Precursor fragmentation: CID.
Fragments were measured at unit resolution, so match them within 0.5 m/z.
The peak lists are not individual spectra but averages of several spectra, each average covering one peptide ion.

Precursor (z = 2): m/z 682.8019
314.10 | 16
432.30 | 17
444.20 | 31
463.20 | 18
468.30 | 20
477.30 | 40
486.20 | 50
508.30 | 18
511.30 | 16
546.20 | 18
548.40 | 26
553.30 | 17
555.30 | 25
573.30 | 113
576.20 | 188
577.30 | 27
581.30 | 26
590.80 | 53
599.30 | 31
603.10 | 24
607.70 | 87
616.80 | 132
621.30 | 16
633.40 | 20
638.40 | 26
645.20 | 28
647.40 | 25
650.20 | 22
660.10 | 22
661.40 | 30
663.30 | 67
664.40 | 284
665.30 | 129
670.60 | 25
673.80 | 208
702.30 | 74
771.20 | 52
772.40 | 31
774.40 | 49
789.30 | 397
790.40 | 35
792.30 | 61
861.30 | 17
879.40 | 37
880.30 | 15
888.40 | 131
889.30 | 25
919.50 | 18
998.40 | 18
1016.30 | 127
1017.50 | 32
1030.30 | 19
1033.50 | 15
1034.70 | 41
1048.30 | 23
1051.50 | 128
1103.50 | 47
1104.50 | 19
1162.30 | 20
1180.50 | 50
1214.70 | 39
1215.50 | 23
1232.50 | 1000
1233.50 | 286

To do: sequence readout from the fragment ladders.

Since the precursor at m/z 682.8019 has charge 2+, its neutral mass is 1363.589 Da.

y-ion series, C-terminus onward, starting at 19.018 (water plus a proton):
y 486.20: +467.18 = residues not identified by this step
y 573.30: +87.10 = S
y 702.30: +129.00 = E
y 789.30: +87.00 = S
y 888.40: +99.10 = V
y 1051.50: +163.10 = Y
y 1180.50: +129.00 = E
Interval from the last y ion to the full peptide (MH+): 184.10 = possibly A + L/I, or P + S

b series, reading in from the N-terminus, initial value a proton (1.007):
b 477.30: +476.29 = residues not identified by this step
b 576.20: +98.90 = V
b 663.30: +87.10 = S
b 792.30: +129.00 = E
b 879.40: +87.10 = S
b 1016.30: +136.90 = H
b 1103.50: +87.20 = S
b 1232.50: +129.00 = E
MH+ - H2O - last b ion: 114.09 = N

These steps get as far as [184.10 Da]EYVSESHSEN, leaving the gaps open.

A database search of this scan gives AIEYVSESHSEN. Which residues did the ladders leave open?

Gap 184.10 -> AI (184.121)
The peptide's calculated mass is 1363.589 Da.

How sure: 99%
Peak annotations: 486.20 is y_4; 573.30 is y_5; 702.30 is y_6; 789.30 is y_7; 888.40 is y_8; 1051.50 is y_9; 1180.50 is y_10; 590.80 is y_10(2+); 647.40 is y_11(2+); 477.30 is b_4; 576.20 is b_5; 663.30 is b_6; 792.30 is b_7; 879.40 is b_8; 1016.30 is b_9; 1103.50 is b_10; 1232.50 is b_11; 616.80 is b_11(2+); 555.30 is y_5-H2O; 771.20 is y_7-H2O; 774.40 is b_7-H2O; 548.40 is a_5; 673.80 is prec-H2O(2+); 577.30 is b_5 iso1; 790.40 is y_7 iso1; 880.30 is b_8 iso1; 889.30 is y_8 iso1; 1104.50 is b_10 iso1; 1233.50 is b_11 iso1